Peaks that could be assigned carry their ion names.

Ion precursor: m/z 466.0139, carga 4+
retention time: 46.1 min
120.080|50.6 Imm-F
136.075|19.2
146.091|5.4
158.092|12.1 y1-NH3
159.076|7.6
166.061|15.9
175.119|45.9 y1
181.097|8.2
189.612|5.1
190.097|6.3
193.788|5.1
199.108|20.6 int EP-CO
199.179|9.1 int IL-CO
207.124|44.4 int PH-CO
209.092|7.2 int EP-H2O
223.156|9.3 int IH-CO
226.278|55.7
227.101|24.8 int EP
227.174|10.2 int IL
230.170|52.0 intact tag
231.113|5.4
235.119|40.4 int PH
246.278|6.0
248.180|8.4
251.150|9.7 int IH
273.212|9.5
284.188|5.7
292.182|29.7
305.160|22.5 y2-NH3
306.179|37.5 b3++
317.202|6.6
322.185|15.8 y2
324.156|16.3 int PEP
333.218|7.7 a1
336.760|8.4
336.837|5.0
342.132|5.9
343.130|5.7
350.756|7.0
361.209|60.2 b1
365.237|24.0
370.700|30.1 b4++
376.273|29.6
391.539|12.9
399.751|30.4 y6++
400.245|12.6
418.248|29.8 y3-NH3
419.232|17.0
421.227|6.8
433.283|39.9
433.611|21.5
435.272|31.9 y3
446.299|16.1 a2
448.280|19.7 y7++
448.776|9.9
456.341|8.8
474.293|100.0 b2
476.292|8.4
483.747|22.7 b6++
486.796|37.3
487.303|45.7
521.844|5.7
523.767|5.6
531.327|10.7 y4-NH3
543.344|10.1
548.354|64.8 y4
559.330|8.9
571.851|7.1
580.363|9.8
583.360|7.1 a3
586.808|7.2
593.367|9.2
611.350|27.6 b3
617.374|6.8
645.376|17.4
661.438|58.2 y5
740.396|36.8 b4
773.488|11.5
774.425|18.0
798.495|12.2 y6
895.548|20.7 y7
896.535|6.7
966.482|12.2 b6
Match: [TMT6plex]-MIHEPEPHILLFR
Reliability: 99%
Molecular formula: C84[13C]4H138N21[15N]O20S | Mass error: -1.0 ppm | Bond coverage: 11 of 12 | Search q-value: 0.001 | Observed mass: 1860.026 Da | Termini: one end was not made by the enzyme | Order not shown by the fragments: P5-E6

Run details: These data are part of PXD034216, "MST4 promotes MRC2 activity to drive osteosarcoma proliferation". In terms of species, the sample is from Homo sapiens. Conditions of this sample: strain: SaOS-2; material: osteosarcoma cells; tmt mix: MST4 overexpression and empty vector control, three replicates each. The protein sample was treated with trypsin for digestion. Spectra were acquired by HCD fragmentation; the instrument was Orbitrap Fusion.